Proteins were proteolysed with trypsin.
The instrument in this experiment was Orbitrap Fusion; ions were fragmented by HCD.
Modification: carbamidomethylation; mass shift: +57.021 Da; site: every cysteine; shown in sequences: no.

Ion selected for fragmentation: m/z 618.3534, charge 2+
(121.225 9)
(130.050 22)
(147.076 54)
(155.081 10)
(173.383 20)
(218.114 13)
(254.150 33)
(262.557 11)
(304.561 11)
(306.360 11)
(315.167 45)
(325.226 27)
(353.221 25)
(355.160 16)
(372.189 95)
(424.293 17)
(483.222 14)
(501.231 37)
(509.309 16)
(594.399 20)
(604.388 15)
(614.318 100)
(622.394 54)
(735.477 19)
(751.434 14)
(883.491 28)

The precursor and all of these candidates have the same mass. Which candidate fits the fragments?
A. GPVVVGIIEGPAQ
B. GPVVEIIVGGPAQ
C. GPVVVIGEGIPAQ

GPVVVGIIEGPAQ, option A.

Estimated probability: 0.99
Annotated peaks: 130.05 [y1-17], 147.08 [y1], 155.08 [b2], 218.11 [y2], 254.15 [b3], 315.17 [y3], 325.23 [a4], 353.22 [b4], 355.16 [y4-17], 372.19 [y4], 483.22 [y5-18], 501.23 [y5], 509.31 [b6], 594.40 [a7], 604.39 [b7-18], 614.32 [y6], 622.39 [b7], 735.48 [b8], 883.49 [y9]